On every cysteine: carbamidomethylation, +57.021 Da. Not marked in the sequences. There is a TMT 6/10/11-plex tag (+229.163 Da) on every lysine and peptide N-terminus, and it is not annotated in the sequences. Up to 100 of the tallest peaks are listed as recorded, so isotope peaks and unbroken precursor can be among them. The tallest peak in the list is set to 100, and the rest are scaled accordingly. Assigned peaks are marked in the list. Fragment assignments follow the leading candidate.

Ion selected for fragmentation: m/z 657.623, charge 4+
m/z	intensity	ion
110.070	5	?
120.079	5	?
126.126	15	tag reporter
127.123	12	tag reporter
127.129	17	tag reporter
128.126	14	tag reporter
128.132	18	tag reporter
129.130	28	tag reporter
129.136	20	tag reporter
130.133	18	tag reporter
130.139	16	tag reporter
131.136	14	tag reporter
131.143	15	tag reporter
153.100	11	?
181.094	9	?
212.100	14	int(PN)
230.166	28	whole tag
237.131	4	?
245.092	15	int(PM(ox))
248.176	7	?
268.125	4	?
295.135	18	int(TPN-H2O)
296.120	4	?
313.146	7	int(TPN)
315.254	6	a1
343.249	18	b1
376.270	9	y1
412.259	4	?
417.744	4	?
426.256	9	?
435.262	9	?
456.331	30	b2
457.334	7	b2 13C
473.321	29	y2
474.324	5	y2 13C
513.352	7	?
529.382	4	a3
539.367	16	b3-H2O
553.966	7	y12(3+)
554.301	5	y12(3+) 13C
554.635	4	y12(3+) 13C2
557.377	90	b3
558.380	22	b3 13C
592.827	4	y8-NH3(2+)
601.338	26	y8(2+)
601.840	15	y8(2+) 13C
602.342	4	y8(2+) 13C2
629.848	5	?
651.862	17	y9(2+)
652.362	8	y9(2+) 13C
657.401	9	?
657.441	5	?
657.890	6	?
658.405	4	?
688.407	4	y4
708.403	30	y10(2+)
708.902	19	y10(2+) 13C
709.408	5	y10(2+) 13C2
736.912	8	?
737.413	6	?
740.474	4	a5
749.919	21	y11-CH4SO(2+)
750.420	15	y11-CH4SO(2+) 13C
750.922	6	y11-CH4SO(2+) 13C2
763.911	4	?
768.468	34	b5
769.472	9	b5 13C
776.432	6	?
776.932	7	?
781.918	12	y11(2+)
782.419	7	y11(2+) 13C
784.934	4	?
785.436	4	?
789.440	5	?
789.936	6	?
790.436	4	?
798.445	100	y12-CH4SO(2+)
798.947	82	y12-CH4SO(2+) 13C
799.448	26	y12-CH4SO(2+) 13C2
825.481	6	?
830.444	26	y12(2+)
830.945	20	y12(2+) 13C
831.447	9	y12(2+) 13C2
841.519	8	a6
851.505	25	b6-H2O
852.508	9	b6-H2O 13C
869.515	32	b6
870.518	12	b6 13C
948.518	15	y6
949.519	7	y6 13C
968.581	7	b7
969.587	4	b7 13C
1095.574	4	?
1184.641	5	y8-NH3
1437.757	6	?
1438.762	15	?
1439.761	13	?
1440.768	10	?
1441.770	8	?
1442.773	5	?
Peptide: IITPNTVPM(ox)LTPRPYSQPK (prob. 99%)
Chemical formula: C114[13C]8H201N27[15N]2O32S
Calculated monoisotopic mass: 2626.4922 Da
Explained intensity: 83%
Backbone bonds with an ion: 14 of 18
Residues the ladder does not order: P4-N5, P12-R13, P14-Y15, S16-Q17

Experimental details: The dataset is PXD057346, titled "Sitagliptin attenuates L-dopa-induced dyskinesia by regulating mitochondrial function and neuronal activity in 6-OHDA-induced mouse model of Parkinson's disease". Source species: Mus musculus. Sample details: run type: fraction series; material: striatum; mixed conditions: vehicle + L-dopa and sitagliptin + L-dopa; fraction: fraction 05. Peptides were produced with trypsin as the protease. Spectra from Orbitrap Exploris 240, fragmentation method HCD.